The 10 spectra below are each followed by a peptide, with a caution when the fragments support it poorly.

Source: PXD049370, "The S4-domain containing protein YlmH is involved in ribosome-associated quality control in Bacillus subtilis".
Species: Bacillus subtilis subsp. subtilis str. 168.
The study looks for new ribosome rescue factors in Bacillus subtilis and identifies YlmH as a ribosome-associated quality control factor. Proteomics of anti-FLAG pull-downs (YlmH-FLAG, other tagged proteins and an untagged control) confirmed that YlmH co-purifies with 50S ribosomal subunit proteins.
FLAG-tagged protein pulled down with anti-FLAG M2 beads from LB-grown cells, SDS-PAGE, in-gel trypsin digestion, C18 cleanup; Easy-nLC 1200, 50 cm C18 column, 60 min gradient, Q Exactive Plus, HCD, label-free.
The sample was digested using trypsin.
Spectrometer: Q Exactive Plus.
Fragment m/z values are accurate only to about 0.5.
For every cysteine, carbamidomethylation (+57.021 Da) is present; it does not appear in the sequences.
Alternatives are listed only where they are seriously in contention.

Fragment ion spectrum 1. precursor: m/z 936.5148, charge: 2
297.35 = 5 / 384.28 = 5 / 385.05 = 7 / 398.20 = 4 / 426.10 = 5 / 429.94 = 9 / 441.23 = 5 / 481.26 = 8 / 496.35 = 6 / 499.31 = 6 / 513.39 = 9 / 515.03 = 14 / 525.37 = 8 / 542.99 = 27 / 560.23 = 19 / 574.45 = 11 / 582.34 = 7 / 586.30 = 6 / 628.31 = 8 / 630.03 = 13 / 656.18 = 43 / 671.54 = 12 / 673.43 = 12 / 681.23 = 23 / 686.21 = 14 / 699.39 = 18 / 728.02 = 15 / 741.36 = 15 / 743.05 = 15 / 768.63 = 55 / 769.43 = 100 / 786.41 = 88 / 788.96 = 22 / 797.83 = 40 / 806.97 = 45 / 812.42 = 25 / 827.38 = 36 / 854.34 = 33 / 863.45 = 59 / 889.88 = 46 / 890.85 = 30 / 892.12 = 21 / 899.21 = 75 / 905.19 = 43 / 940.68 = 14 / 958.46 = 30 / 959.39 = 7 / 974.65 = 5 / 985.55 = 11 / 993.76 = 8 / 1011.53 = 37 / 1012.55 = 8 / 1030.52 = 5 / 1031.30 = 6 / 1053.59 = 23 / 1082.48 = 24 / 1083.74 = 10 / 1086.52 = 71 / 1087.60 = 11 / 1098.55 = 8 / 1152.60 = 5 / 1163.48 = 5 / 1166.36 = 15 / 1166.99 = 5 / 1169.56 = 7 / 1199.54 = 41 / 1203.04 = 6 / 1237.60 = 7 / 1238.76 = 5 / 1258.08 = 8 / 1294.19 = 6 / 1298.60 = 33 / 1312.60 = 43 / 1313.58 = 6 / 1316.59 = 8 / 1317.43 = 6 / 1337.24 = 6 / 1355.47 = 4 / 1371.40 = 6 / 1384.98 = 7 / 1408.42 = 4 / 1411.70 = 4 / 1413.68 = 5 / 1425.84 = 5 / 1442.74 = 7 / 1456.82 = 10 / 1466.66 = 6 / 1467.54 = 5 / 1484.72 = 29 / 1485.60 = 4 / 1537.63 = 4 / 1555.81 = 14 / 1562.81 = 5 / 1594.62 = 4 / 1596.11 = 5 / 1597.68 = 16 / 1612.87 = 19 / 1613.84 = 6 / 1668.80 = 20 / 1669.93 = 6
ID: FGAGNILLKPASEGTGVIAG
Probability correct: 98%
Ion assignments: 398.20 y5-H2O, 560.23 b6, 656.18 b7-NH3, 673.43 b7, 686.21 y8-NH3, 769.43 b8-NH3, 786.41 b8, 806.97 b17²⁺, 863.45 b18²⁺ or y19²⁺, 899.21 b19²⁺, 958.46 y11, 959.39 y11 13C, 1011.53 b10, 1012.55 b10 13C, 1082.48 b11, 1086.52 y12, 1087.60 y12 13C, 1152.60 b12-NH3, 1169.56 b12, 1199.54 y13, 1298.60 b13, 1312.60 y14, 1313.58 y14 13C, 1425.84 y15, 1456.82 b15, 1612.87 b17, 1613.84 b17 13C

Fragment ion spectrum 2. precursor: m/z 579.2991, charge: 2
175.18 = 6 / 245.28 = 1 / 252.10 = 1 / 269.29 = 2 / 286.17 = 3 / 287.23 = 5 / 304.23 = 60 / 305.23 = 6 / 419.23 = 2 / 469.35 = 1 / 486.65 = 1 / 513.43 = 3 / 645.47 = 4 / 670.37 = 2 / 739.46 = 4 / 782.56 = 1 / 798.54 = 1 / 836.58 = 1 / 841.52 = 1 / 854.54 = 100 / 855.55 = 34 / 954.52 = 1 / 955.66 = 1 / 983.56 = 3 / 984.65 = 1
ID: SVIGRPEDQ[+0.9840]R
Probability correct: 99%
Ion assignments: 175.18 y1, 286.17 y2-H2O, 287.23 y2-NH3, 304.23 y2, 419.23 y3, 513.43 b5, 645.47 y5, 739.46 b7, 854.54 b8, 855.55 b8 13C, 983.56 b9, 984.65 b9 13C

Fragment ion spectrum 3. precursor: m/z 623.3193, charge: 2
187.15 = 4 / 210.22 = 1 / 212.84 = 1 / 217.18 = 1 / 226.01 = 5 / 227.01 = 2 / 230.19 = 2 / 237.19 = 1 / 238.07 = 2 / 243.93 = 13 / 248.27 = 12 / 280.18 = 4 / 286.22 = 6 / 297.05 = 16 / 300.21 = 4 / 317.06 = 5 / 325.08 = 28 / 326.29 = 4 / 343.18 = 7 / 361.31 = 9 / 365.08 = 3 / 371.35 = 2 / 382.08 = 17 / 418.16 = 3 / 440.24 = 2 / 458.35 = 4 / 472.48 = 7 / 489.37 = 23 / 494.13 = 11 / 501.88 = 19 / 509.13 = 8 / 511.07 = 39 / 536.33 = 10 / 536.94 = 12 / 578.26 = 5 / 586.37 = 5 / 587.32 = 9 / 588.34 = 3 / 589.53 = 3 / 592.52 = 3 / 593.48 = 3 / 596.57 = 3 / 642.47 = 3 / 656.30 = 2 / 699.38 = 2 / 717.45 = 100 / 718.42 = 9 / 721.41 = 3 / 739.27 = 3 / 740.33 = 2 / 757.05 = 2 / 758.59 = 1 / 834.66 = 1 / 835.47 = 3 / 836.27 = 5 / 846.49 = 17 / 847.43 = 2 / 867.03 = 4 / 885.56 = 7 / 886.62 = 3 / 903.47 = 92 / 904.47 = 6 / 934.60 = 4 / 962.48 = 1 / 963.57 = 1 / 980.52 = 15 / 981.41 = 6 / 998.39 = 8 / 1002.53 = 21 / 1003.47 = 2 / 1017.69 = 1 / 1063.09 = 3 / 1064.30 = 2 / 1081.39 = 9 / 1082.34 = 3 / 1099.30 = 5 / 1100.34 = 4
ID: ENVGQ[+0.9840]IDQITK
Probability correct: 99%
Ion assignments: 226.01 b2-H2O, 230.19 y2-H2O, 243.93 b2, 248.27 y2, 325.08 b3-H2O, 343.18 b3, 361.31 y3, 382.08 b4-H2O, 489.37 y4, 501.88 y9²⁺, 586.37 y5-H2O, 587.32 y5-NH3, 588.34 y5-NH3 13C, 642.47 b6, 699.38 y6-H2O, 717.45 y6, 718.42 y6 13C, 739.27 b7-H2O, 846.49 y7, 847.43 y7 13C, 903.47 y8, 904.47 y8 13C, 980.52 b9-H2O, 998.39 b9, 1002.53 y9, 1003.47 y9 13C

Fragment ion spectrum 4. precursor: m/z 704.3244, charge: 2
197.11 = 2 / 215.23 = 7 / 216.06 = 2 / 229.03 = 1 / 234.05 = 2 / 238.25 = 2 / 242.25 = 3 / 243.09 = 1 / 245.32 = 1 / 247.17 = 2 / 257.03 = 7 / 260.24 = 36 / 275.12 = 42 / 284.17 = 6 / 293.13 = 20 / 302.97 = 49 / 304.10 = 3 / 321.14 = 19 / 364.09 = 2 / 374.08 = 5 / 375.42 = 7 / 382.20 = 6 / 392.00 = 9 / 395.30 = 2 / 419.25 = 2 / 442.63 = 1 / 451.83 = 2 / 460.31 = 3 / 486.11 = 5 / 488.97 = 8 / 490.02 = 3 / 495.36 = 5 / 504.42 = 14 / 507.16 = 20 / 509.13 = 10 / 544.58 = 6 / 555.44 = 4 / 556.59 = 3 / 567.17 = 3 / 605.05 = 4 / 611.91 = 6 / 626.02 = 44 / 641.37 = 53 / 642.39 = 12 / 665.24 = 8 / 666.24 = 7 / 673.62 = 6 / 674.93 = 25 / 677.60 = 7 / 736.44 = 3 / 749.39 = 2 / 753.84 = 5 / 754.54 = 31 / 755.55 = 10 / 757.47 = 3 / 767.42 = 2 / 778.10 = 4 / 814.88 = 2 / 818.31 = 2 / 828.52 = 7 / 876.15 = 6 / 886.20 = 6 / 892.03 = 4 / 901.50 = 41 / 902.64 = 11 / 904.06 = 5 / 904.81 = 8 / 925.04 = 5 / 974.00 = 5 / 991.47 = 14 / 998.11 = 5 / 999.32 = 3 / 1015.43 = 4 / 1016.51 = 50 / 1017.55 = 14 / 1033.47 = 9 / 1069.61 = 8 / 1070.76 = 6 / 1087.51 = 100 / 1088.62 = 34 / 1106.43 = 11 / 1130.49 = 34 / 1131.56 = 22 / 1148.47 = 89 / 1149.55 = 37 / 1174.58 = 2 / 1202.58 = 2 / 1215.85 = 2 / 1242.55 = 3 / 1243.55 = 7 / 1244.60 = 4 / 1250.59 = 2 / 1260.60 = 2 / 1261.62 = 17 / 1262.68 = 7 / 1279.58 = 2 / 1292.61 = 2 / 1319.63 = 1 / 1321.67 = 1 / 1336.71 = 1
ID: [+42.0106]-DYADFLHEDLK
Probability correct: 80%
Ion assignments: 242.25 y2-H2O, 260.24 y2, 293.13 a2, 321.14 b2, 364.09 a3, 374.08 b3-H2O, 392.00 b3, 504.42 y4, 507.16 b4, 509.13 y8²⁺, 626.02 y10²⁺, 641.37 y5, 642.39 y5 13C, 736.44 y6-H2O, 749.39 b6-H2O, 754.54 y6, 755.55 y6 13C, 767.42 b6, 901.50 y7, 902.64 y7 13C, 1015.43 b8-H2O, 1016.51 y8, 1017.55 y8 13C, 1033.47 b8, 1069.61 y9-H2O, 1070.76 y9-H2O 13C, 1087.51 y9, 1088.62 y9 13C, 1130.49 b9-H2O, 1131.56 b9-H2O 13C, 1148.47 b9, 1149.55 b9 13C, 1243.55 b10-H2O, 1244.60 b10-H2O 13C, 1250.59 y10, 1261.62 b10, 1262.68 b10 13C

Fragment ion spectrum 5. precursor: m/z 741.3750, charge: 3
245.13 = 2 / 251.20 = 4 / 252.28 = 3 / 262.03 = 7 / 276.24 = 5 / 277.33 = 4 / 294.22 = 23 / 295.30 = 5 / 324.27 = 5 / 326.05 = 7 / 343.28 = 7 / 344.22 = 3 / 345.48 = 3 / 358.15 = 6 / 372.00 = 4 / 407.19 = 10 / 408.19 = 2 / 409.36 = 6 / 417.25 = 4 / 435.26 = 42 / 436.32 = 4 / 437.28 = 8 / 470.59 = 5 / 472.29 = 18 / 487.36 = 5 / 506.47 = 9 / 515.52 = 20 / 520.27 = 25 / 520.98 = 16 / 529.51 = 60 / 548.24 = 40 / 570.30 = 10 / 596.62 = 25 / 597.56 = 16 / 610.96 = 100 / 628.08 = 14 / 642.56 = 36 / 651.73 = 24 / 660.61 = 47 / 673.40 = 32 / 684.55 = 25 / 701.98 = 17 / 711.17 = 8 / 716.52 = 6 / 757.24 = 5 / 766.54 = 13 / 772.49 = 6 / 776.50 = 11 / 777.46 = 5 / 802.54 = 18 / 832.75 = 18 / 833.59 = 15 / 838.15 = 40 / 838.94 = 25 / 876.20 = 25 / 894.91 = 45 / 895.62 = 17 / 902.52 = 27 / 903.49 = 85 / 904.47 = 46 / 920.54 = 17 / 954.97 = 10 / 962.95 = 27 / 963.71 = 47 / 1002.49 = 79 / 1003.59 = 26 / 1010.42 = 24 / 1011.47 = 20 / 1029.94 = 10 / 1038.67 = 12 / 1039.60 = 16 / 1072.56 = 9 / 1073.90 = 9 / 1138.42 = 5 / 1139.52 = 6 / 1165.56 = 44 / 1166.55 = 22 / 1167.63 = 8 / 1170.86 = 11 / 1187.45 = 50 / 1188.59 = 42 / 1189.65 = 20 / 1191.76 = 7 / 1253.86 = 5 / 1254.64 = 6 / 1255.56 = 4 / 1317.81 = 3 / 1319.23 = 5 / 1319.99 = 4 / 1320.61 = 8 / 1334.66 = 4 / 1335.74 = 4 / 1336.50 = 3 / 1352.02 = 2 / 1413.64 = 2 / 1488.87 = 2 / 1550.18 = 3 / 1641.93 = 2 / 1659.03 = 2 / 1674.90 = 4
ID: [+27.9949]-LGVHIADVSHYVTENSPIDK
Probability correct: 85%
Ion assignments: 245.13 y2-NH3, 262.03 y2, 358.15 y3-NH3, 435.26 b4, 436.32 b4 13C, 472.29 y4, 520.27 b10-H2O²⁺ or a5, 529.51 b10²⁺, 548.24 b5, 596.62 y16³⁺, 610.96 b11²⁺, 642.56 y17³⁺, 660.61 b12²⁺, 673.40 y6, 701.98 b13-H2O²⁺, 711.17 b13²⁺, 766.54 b14-H2O²⁺, 802.54 y14²⁺ or y7, 832.75 b15²⁺, 838.15 y15²⁺, 876.20 b16²⁺, 894.91 y16²⁺, 902.52 b9-H2O, 903.49 y8, 904.47 y8 13C, 920.54 b9, 962.95 y17²⁺, 1002.49 y9, 1003.59 y9 13C, 1038.67 b19²⁺, 1165.56 y10, 1166.55 y10 13C, 1488.87 y13, 1674.90 y15

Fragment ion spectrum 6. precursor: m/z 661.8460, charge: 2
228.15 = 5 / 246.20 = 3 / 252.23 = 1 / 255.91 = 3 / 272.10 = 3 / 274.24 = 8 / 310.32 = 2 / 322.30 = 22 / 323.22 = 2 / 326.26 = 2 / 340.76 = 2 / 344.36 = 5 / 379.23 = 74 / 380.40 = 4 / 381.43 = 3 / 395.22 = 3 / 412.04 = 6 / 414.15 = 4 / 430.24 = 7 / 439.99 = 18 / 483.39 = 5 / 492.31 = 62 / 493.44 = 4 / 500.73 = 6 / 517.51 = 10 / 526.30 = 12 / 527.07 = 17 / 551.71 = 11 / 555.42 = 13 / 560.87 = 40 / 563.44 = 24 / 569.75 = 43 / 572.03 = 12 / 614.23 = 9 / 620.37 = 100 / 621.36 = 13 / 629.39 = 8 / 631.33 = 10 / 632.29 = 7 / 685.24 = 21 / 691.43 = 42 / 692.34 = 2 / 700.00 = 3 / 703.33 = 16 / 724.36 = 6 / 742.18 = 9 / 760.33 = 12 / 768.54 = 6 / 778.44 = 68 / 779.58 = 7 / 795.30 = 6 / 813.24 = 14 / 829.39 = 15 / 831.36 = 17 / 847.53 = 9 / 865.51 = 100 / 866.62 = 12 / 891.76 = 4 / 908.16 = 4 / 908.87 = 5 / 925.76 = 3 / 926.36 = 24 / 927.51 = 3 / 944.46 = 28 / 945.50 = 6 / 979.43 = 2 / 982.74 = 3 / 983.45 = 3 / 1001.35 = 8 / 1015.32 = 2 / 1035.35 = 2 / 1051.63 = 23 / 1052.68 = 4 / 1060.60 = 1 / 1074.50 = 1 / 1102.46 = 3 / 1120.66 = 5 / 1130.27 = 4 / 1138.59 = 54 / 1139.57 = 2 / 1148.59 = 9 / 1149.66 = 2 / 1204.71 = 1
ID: AISWSSAGALGFR
Probability correct: 99%
Ion assignments: 272.10 b3, 322.30 y2, 379.23 y3, 380.40 y3 13C, 430.24 a4, 492.31 y4, 493.44 y4 13C, 526.30 y10²⁺, 560.87 y11-H2O²⁺, 563.44 y5, 569.75 y11²⁺, 614.23 b6-H2O, 620.37 y6, 621.36 y6 13C, 632.29 b6, 691.43 y7, 692.34 y7 13C, 703.33 b7, 760.33 b8, 778.44 y8, 779.58 y8 13C, 831.36 b9, 847.53 y9-H2O, 865.51 y9, 866.62 y9 13C, 944.46 b10, 945.50 b10 13C, 983.45 b11-H2O, 1051.63 y10, 1052.68 y10 13C, 1138.59 y11, 1139.57 y11 13C, 1148.59 b12, 1149.66 b12 13C

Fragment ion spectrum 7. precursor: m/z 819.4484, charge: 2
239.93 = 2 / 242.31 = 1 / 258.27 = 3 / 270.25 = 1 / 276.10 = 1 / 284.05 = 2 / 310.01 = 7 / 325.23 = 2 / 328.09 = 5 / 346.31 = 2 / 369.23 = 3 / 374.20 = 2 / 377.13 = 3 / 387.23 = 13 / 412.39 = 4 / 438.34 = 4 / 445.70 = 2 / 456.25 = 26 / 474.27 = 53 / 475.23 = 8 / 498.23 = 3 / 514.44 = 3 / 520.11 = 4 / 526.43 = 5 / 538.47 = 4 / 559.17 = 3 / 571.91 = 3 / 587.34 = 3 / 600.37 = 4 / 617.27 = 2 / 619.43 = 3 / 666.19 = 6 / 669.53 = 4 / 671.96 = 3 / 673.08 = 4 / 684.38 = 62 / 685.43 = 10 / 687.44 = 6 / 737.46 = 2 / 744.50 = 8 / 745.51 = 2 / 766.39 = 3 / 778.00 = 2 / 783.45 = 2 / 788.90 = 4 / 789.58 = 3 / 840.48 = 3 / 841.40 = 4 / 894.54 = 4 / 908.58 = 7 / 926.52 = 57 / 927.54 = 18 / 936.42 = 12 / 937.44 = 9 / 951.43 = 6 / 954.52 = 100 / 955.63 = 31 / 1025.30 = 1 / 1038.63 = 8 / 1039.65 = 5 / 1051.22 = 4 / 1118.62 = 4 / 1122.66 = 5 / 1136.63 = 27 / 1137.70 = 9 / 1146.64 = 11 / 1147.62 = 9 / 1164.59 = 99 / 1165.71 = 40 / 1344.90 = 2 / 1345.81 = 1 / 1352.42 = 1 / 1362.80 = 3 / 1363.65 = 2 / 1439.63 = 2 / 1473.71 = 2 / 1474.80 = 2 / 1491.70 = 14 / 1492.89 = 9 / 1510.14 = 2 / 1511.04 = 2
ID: [+42.0106]-RSGASVSGPIPLPTEK
Probability correct: 85%
Ion assignments: 276.10 y2, 325.23 b3-H2O, 377.13 y3, 456.25 y4-H2O, 474.27 y4, 475.23 y4 13C, 587.34 y5, 600.37 b6, 684.38 y6, 685.43 y6 13C, 687.44 b7, 744.50 b8, 745.51 b8 13C, 841.40 b9, 894.54 y8, 926.52 a10, 936.42 b10-H2O, 954.52 b10, 955.63 b10 13C, 1038.63 y10, 1039.65 y10 13C, 1136.63 a12, 1137.70 y11, 1146.64 b12-H2O, 1164.59 b12, 1165.71 b12 13C, 1362.80 b14, 1363.65 b14 13C, 1473.71 b15-H2O, 1491.70 b15, 1492.89 b15 13C

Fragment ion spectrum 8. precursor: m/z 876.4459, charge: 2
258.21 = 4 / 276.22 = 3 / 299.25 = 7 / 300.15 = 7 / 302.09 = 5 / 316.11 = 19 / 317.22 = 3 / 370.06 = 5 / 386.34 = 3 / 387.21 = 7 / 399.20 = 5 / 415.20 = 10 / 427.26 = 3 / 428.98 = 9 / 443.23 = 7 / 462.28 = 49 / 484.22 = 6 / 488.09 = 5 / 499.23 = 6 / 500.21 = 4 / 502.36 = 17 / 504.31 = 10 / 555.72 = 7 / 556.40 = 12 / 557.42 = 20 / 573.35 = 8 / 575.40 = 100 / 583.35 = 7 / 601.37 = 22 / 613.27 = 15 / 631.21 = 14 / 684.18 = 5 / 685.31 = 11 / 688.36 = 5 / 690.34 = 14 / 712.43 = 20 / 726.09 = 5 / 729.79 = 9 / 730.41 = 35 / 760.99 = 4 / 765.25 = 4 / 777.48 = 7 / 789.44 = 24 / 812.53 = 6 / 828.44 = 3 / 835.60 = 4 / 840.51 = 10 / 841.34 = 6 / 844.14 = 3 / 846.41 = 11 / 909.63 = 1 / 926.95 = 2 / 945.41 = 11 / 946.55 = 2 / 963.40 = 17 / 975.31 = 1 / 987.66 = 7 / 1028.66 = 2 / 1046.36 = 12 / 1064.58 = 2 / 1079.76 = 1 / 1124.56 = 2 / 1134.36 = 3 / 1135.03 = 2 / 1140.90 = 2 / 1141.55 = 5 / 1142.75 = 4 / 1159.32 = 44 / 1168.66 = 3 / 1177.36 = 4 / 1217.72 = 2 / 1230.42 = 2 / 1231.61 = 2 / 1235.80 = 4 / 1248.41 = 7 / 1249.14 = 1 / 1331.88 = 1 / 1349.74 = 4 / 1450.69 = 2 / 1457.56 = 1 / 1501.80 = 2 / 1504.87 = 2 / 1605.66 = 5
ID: [+42.0106]-TASTNTM[+15.9949]VVTIAQQTK
Probability correct: 85%
Ion assignments: 302.09 b3, 499.23 b5-H2O, 504.31 y4, 557.42 y5-H2O, 575.40 y5, 601.37 b6-NH3, 688.36 y6, 726.09 y13²⁺, 765.25 b7, 789.44 y7, 846.41 b8-H2O, 945.41 b9-H2O, 963.40 b9, 987.66 y9, 1046.36 b10-H2O, 1064.58 b10, 1235.80 y11, 1349.74 y12, 1504.87 b14, 1605.66 b15

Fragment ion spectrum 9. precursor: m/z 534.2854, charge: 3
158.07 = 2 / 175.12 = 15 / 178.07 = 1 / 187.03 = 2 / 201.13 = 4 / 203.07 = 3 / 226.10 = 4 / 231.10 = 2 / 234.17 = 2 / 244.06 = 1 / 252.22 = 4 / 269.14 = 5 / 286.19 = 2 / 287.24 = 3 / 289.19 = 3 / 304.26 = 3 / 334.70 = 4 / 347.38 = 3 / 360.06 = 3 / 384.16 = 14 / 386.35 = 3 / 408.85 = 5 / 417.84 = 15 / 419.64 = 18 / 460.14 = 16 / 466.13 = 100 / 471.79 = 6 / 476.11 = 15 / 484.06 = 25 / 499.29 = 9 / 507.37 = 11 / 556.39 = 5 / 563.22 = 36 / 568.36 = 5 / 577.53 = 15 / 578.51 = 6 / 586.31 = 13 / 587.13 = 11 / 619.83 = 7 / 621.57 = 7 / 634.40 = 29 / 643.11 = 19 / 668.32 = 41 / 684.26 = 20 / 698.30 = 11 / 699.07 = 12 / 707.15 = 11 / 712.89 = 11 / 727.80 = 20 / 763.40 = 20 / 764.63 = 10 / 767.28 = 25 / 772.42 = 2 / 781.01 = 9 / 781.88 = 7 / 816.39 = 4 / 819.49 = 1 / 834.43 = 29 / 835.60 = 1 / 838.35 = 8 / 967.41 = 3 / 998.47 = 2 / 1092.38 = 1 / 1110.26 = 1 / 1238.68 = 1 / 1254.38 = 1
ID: [+26.0157]-TELINAVAEASELSK
Probability correct: 65%
Ion assignments: 347.38 y3, 384.16 b7²⁺, 408.85 y8-H2O²⁺, 417.84 y8²⁺, 419.64 b8²⁺, 476.11 y4, 484.06 b9²⁺, 563.22 y5, 634.40 y6, 668.32 b6, 684.26 b13²⁺, 727.80 b14²⁺, 763.40 y7, 767.28 b7, 816.39 y8-H2O, 834.43 y8, 835.60 y8 13C, 838.35 b8, 967.41 b9

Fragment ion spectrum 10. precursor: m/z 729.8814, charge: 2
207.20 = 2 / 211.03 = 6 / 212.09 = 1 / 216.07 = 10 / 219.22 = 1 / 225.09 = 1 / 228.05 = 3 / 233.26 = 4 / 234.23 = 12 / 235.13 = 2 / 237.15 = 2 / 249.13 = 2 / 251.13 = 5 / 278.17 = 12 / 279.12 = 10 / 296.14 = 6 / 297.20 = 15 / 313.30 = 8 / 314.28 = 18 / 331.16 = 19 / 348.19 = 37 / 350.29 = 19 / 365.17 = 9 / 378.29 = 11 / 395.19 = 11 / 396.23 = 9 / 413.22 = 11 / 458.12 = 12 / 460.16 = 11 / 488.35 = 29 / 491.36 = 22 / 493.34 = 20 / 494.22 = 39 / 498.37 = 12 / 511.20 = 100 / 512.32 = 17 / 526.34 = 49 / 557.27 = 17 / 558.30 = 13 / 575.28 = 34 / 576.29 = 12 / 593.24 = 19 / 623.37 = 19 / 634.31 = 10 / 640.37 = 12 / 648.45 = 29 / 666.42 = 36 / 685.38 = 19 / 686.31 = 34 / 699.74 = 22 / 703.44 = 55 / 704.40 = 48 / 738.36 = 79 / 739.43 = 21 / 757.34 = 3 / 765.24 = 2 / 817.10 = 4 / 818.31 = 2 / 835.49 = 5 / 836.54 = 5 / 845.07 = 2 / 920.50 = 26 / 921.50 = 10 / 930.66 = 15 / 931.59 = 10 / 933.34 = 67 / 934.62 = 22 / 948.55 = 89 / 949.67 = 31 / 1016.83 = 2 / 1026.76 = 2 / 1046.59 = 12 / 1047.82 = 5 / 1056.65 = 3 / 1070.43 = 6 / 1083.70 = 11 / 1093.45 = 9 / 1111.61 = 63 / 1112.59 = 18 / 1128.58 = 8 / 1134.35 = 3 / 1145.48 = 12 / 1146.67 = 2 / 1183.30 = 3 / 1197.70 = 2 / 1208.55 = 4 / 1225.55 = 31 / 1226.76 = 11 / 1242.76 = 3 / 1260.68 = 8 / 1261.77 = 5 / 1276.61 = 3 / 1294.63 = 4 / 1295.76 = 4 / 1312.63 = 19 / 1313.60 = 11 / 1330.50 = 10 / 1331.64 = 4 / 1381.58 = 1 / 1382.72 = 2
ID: [+42.0106]-RDVLPDPIYNSK
Probability correct: 90%
Ion assignments: 234.23 y2, 296.14 b2-H2O, 297.20 b2-NH3, 314.28 b2, 331.16 y3-NH3, 348.19 y3, 395.19 b3-H2O, 413.22 b3, 493.34 y4-H2O, 494.22 y4-NH3, 498.37 a4, 511.20 y4, 512.32 y4 13C, 526.34 b4, 623.37 b5, 738.36 b6, 739.43 b6 13C, 835.49 b7, 836.54 y7, 920.50 a8, 933.34 y8, 948.55 b8, 949.67 b8 13C, 1046.59 y9, 1111.61 b9, 1112.59 b9 13C, 1128.58 y10-NH3, 1145.48 y10, 1146.67 y10 13C, 1208.55 b10-NH3, 1225.55 b10, 1242.76 y11-H2O, 1260.68 y11, 1261.77 y11 13C, 1294.63 b11-H2O, 1312.63 b11, 1313.60 b11 13C